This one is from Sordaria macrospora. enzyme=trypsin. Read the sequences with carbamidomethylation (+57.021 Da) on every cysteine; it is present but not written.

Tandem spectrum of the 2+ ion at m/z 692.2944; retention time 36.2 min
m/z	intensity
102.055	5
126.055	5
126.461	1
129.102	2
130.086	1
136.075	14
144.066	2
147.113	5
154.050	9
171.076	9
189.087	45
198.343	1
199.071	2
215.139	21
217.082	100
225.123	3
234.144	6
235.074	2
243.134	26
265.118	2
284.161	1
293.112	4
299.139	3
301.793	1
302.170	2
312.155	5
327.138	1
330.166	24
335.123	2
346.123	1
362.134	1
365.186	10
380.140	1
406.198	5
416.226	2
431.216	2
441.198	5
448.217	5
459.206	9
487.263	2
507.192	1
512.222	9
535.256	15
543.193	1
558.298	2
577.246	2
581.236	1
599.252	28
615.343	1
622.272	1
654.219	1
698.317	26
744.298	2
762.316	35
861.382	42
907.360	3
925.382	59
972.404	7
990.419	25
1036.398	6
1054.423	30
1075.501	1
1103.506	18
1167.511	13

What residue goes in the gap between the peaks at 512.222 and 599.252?
The two peaks differ by 87.030; this matches serine (S), residue mass 87.032.

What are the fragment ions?
147.113 y(1) +K
234.144 y(2) +S
365.186 y(3) +M
512.222 y(4) +M[+15.9949]
599.252 y(5) +S
762.316 y(6) +Y
925.382 y(7) +Y
1054.423 y(8) +E
1167.511 y(9) +L
217.082 b(2) +SE
330.166 b(3) +L
459.206 b(4) +E
622.272 b(5) +Y
129.102 y(1)-H2O
130.086 y(1)-NH3
535.256 y(5)-CH4SO
581.236 y(5)-H2O
698.317 y(6)-CH4SO
744.298 y(6)-H2O
861.382 y(7)-CH4SO
907.360 y(7)-H2O
990.419 y(8)-CH4SO
1103.506 y(9)-CH4SO
199.071 b(2)-H2O
312.155 b(3)-H2O
441.198 b(4)-H2O
189.087 a(2)
302.170 a(3)
431.216 a(4)
215.139 internal EL-CO
225.123 internal EL-H2O
235.074 internal SM[+15.9949]
243.134 internal EL
265.118 internal EY-CO
293.112 internal EY
406.198 internal LEY
102.055 Imm-E
136.075 Imm-Y

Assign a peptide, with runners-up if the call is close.
SELEYYSM[+15.9949]MSK
Estimated confidence: 95%

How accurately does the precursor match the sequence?
A theoretical m/z of 692.2940 puts the error at +0.6 ppm.

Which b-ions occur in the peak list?
b2, b3, b4 and b5.